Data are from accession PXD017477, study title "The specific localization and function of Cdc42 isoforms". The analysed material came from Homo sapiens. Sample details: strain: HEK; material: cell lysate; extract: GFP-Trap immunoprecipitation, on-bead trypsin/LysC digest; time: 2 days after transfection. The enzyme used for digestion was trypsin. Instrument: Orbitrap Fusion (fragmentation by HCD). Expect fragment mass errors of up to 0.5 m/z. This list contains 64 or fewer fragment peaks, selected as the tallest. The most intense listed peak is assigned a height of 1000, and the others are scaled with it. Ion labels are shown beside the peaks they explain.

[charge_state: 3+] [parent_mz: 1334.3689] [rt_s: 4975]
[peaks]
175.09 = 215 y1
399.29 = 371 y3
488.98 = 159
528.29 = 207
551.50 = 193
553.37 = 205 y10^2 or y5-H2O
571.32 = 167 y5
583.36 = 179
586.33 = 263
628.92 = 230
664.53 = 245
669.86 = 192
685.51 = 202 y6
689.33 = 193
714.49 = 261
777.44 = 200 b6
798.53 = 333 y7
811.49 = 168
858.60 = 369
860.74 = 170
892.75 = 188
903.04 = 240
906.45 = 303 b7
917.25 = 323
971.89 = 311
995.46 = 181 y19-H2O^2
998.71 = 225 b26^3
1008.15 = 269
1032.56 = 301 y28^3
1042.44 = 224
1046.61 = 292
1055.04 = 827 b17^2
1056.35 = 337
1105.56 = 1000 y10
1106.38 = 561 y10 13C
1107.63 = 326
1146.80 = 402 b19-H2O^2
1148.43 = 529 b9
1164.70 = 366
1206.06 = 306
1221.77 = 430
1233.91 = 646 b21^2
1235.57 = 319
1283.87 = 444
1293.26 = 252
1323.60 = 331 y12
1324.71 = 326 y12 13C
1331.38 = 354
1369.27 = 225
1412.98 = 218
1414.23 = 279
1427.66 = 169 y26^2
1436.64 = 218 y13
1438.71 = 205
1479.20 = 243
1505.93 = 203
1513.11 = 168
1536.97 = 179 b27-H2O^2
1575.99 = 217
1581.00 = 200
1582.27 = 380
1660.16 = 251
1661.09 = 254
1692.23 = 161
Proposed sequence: HYLHIIENKPLYPVIYDSNGVVLSMPPIINGDHSR 99%
Modified residues: none
Theoretical neutral mass: 4000.0669 Da
Precursor mass error: +4.5 ppm
Cleavages seen: 14 of 34
Protein: Phenylalanine--tRNA ligase beta subunit (FARSB, Q9NSD9)
Residues: 209-243
Taxon: Homo sapiens